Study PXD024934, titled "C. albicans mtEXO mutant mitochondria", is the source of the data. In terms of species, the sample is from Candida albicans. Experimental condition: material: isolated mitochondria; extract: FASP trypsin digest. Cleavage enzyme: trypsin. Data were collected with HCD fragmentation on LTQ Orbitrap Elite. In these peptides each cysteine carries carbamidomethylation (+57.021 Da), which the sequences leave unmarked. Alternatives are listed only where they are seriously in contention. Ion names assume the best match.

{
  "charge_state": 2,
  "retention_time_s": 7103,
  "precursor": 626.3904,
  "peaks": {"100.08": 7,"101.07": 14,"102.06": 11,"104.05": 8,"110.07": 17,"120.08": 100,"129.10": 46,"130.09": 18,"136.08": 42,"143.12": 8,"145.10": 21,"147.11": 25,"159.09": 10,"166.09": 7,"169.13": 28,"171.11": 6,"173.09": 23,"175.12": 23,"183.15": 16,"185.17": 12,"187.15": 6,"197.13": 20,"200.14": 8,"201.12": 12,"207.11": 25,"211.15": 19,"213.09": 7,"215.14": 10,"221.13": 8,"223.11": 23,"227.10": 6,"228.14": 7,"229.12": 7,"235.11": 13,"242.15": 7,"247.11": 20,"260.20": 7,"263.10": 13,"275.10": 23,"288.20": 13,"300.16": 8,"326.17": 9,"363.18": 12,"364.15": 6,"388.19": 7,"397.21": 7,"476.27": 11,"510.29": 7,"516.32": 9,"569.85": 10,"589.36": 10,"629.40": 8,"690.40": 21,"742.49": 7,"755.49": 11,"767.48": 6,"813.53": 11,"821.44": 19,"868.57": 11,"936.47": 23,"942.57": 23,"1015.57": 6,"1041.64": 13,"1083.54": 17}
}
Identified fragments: y(1) +K at 147.11; y(2) +I at 260.20; y(4) +QQ at 516.32; y(5) +I at 629.40; y(6) +L at 742.49; y(7) +A at 813.53; y(8) +E at 942.57; y(9) +V at 1041.64; y(10)^2 +P at 569.85; b(2) +LP at 211.15; b(5) +VEA at 510.29; y(1)-18 at 129.10; y(1)-17 at 130.09; a(2) at 183.15; Imm-Q at 101.07; Imm-E at 102.06
Assignment: LPVEALIQQIK, 99%
Precursor mass error: +5.1 ppm | Bond coverage: 9 of 10 | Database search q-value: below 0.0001 | From protein: Ecm29p (ECM29, A0A1D8PKU7) | Location: 115-125 | Protein's organism: Candida albicans | Order not shown by the fragments: none